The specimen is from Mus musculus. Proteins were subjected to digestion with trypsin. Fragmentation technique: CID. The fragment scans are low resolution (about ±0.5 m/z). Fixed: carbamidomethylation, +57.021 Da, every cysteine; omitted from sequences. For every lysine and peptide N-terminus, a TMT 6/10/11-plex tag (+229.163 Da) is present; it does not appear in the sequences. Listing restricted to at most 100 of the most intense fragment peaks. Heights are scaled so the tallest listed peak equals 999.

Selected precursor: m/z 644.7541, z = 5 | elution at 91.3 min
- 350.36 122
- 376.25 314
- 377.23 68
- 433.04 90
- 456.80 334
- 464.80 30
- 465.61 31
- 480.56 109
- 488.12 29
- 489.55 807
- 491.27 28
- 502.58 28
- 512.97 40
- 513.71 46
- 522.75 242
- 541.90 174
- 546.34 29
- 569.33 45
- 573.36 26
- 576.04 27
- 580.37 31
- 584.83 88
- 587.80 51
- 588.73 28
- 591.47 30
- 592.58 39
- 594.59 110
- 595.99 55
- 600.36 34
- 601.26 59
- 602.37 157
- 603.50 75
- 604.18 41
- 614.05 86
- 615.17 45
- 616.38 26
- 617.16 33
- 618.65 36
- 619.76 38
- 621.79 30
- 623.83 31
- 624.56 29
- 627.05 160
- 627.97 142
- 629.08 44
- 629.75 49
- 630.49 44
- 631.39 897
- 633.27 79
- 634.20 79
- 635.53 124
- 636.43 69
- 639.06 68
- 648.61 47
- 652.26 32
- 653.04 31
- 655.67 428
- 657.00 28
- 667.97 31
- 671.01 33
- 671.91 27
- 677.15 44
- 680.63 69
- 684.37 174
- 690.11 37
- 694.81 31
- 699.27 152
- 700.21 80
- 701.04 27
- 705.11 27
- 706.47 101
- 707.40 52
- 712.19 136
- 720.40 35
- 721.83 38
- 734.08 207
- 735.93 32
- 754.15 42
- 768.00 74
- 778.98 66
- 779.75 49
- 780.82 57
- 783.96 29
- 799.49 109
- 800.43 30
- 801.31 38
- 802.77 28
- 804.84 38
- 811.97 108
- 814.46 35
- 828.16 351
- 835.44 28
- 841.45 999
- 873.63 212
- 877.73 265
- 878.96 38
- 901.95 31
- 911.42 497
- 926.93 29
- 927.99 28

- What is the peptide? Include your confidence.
  TTVAYHEAGHAVVGWFLEHADPLLK - 98%

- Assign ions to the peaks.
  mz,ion
350.36,y4^2+
376.25,y1
377.23,y1 isotope
489.55,y2 or b12^3+
522.75,b13^3+
541.90,b14^3+
602.37,y3 or b4
684.37,b11^2+
699.27,y4
700.21,y4 isotope
706.47,y10^2+
734.08,b12^2+
799.49,y11^2+
811.97,b14^2+
814.46,y5
828.16,y12^2+
841.45,b21^3+
873.63,y21^3+ or b22^3+
877.73,y13^2+
911.42,b23^3+